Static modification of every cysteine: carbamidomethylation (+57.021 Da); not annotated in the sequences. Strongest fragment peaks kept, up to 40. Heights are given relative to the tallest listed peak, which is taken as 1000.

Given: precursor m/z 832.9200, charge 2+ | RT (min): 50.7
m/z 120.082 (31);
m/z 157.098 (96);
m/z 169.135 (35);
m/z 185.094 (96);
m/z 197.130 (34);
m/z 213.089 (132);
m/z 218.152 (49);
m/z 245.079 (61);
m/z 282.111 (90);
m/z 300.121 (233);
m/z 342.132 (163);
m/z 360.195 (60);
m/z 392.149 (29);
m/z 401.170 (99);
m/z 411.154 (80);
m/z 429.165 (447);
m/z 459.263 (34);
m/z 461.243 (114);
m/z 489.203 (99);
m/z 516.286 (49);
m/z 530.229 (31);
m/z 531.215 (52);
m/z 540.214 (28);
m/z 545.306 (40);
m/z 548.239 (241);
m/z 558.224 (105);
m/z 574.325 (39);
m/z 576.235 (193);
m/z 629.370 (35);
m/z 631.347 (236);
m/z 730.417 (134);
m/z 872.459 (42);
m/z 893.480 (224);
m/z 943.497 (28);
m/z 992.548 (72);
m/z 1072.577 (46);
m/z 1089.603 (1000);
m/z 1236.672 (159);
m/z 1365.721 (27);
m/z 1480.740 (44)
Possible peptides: {"SPDEFPVYVGINEAK": 0.99}
Mods: none; Calculated mass: 1663.8094 Da; Error: +9.7 ppm; Intensity explained: 96%; Cleavages seen: 11 of 14; Source protein: Histone PARylation factor 1 (HPF1, Q9NWY4); Protein positions: 135-149; Residues the ladder does not order: S1-P2, N12-E13, A14-K15
Fragment matches:
m/z 120.082 (31) imm(F);
m/z 157.098 (96) a2;
m/z 169.135 (35) PV-CO internal;
m/z 185.094 (96) b2;
m/z 197.130 (34) PV internal;
m/z 213.089 (132) PD internal;
m/z 218.152 (49) y2;
m/z 245.079 (61) DE internal;
m/z 282.111 (90) b3-H2O;
m/z 300.121 (233) b3;
m/z 342.132 (163) PDE internal;
m/z 360.195 (60) PVY internal;
m/z 392.149 (29) DEF internal;
m/z 401.170 (99) a4;
m/z 411.154 (80) b4-H2O;
m/z 429.165 (447) b4;
m/z 459.263 (34) PVYV internal;
m/z 461.243 (114) y4;
m/z 489.203 (99) PDEF internal;
m/z 516.286 (49) PVYVG internal;
m/z 530.229 (31) unassigned;
m/z 531.215 (52) unassigned;
m/z 540.214 (28) unassigned;
m/z 545.306 (40) y10++;
m/z 548.239 (241) a5;
m/z 558.224 (105) b5-H2O;
m/z 574.325 (39) y5;
m/z 576.235 (193) b5;
m/z 629.370 (35) PVYVGI internal;
m/z 631.347 (236) y6;
m/z 730.417 (134) y7;
m/z 872.459 (42) unassigned;
m/z 893.480 (224) y8;
m/z 943.497 (28) unassigned;
m/z 992.548 (72) y9;
m/z 1072.577 (46) y10-NH3;
m/z 1089.603 (1000) y10;
m/z 1236.672 (159) y11;
m/z 1365.721 (27) y12;
m/z 1480.740 (44) y13

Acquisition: Sample: Homo sapiens. Dissociation method: HCD.